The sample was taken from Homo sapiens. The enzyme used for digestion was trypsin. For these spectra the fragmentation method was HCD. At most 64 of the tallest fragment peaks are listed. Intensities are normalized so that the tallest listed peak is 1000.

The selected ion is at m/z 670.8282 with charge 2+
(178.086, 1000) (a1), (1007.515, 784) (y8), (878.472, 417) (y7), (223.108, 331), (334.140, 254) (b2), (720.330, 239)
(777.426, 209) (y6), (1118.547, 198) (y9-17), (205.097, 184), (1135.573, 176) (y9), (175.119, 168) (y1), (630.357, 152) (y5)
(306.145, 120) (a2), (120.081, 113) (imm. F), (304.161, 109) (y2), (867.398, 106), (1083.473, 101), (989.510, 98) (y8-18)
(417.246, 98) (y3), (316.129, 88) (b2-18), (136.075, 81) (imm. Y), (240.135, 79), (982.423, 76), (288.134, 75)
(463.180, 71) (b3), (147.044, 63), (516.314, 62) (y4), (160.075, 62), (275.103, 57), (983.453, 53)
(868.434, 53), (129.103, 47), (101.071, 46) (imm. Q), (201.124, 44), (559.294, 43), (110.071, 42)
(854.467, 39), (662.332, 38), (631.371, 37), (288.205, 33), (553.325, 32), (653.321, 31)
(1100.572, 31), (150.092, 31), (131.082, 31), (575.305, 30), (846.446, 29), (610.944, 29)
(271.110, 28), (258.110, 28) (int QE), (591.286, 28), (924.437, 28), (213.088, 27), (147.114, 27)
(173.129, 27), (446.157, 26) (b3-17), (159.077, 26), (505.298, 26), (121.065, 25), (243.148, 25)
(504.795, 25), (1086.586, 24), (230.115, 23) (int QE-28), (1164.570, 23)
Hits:
#1 (+42.01)-YQETFNVIER (almost certain)
Formula: C60H89N15O20; Monoisotopic mass: 1339.6408 Da; Share of listed intensity explained: 64%; Cleavages seen: 9 of 9; Source protein: Delta(3,5)-Delta(2,4)-dienoyl-CoA isomerase, mitochondrial (ECH1, Q13011); Protein's organism: Homo sapiens; Observed mass: 1339.642 Da; Order not shown by the fragments: none